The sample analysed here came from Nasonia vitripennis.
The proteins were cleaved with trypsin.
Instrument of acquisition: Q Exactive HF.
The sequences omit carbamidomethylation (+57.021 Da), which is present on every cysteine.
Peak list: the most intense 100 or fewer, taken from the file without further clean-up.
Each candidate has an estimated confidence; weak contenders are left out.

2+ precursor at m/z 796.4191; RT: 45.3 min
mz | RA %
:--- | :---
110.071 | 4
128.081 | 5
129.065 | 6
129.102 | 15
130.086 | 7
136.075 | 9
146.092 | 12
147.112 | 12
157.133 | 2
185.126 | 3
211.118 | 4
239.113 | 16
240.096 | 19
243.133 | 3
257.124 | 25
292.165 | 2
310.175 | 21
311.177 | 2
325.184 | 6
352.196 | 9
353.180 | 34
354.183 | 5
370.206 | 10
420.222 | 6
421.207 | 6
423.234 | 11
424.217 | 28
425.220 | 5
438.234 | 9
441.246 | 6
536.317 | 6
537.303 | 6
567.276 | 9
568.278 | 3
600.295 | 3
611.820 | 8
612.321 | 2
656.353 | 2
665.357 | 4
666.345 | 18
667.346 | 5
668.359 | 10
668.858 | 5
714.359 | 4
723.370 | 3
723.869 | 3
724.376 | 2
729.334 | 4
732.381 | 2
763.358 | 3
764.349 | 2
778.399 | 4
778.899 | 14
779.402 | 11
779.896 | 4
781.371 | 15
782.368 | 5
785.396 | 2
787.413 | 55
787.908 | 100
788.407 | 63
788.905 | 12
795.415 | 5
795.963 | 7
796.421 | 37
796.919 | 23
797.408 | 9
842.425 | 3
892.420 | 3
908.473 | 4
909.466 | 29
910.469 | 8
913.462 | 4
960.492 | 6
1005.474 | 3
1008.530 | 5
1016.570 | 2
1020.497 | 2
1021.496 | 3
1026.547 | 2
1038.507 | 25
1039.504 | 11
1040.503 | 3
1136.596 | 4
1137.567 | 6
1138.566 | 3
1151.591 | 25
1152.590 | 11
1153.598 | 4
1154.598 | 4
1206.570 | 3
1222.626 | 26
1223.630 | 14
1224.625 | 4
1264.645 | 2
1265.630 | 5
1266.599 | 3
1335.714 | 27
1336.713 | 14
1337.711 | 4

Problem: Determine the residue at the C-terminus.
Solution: Lysine, symbol K.

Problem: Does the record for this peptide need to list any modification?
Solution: No modifications to list.

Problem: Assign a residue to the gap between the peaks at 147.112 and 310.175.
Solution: A residue mass of 163.063, that of tyrosine (Y), matches the observed gap of 163.063.

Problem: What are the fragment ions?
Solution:
147.112 → y1
310.175 → y2
438.234 → y3
567.276 → y4
666.345 → y5
781.371 → y6
909.466 → y7
1038.507 → y8
1151.591 → y9
1222.626 → y10
611.820 → y10(2+)
1335.714 → y11
668.359 → y11(2+)
732.381 → y12(2+)
257.124 → b2
370.206 → b3
441.246 → b4
1154.598 → b10
723.370 → b12(2+)
129.102 → y1-H2O
130.086 → y1-NH3
292.165 → y2-H2O
420.222 → y3-H2O
421.207 → y3-NH3
763.358 → y6-H2O
764.349 → y6-NH3
1020.497 → y8-H2O
723.869 → y12-NH3(2+)
239.113 → b2-H2O
240.096 → b2-NH3
352.196 → b3-H2O
353.180 → b3-NH3
423.234 → b4-H2O
424.217 → b4-NH3
536.317 → b5-H2O
537.303 → b5-NH3
665.357 → b6-H2O
908.473 → b8-H2O
1008.530 → b9-NH3
1136.596 → b10-H2O
1137.567 → b10-NH3
1264.645 → b11-H2O
1265.630 → b11-NH3
714.359 → b12-H2O(2+)
787.413 → p-H2O(2+)
787.908 → p-NH3(2+)
796.421 → p(2+)
157.133 → int(LA-CO)
185.126 → int(LA)
243.133 → int(LE)
136.075 → imm Y
311.177 → y2+i
354.183 → b3-NH3+i
425.220 → b4-NH3+i
568.278 → y4+i
612.321 → y10(2+)+i
667.346 → y5+i
668.858 → y11(2+)+i
724.376 → y12-NH3(2+)+i
782.368 → y6+i
788.407 → p-NH3(2+)+i
788.905 → p-NH3(2+)+2i
796.919 → p(2+)+i
910.469 → y7+i
1039.504 → y8+i
1040.503 → y8+2i
1138.566 → b10-NH3+i
1152.590 → y9+i
1153.598 → y9+2i
1223.630 → y10+i
1224.625 → y10+2i
1336.713 → y11+i
1337.711 → y11+2i

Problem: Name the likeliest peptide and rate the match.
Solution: QQLALEKDVEQYK
Confidence in the match: firm